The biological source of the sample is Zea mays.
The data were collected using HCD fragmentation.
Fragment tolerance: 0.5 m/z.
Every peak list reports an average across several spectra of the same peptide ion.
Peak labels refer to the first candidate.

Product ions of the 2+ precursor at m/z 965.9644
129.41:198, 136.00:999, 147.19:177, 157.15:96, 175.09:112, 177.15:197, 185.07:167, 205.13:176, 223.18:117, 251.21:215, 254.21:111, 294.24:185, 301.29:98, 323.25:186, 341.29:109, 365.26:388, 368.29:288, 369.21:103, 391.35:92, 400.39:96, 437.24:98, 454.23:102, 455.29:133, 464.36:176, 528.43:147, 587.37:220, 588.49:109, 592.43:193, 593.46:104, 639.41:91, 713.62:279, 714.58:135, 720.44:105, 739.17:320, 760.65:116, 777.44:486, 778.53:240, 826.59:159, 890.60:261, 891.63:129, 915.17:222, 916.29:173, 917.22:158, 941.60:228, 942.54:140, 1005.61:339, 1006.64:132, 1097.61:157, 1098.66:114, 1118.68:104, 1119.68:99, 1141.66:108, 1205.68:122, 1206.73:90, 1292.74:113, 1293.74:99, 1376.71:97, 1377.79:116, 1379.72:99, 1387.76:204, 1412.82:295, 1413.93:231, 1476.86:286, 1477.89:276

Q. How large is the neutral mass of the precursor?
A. The m/z less the proton mass (1.00728), all multiplied by 2, is 1929.914 Da.

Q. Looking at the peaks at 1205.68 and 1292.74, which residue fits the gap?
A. The gap amounts to 87.06; the matching residue is serine (S) at residue mass 87.03.

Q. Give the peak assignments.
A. 147.19 -> y(1) +K; 294.24 -> y(2) +M[+15.9949]; 365.26 -> y(3) +A; 464.36 -> y(4) +V; 592.43 -> y(6) +GA; 720.44 -> y(7) +Q; 777.44 -> y(8) +G; 890.60 -> y(9) +I; 1005.61 -> y(10) +D; 1118.68 -> y(11) +I; 1205.68 -> y(12) +S; 1292.74 -> y(13) +S; 1476.86 -> y(15) +PS; 739.17 -> y(15)++; 205.13 -> b(2) +GF; 368.29 -> b(3) +Y; 455.29 -> b(4) +S; 639.41 -> b(6) +PS; 437.24 -> b(4)-H2O; 177.15 -> a(2); 1379.72 -> y(14) or b(14)-NH3; 136.00 -> immonium Y; 369.21 -> b(3) iso1; 778.53 -> y(8) iso1; 891.63 -> y(9) iso1; 1006.64 -> y(10) iso1; 1206.73 -> y(12) iso1; 1293.74 -> y(13) iso1; 1477.89 -> y(15) iso1

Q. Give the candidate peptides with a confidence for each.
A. GFYSPSSSIDIGQGAVAM[+15.9949]K
Match confidence: 99%
Could also be: none

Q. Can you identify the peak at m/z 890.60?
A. The peak at m/z 890.60 comes from y(9), that is, the last 9 residues (IGQGAVAMK), charge 1+.

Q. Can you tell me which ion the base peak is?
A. The ion immonium Y accounts for m/z 136.00: the immonium ion of tyrosine.

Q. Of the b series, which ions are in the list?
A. b2, b3, b4 and b6.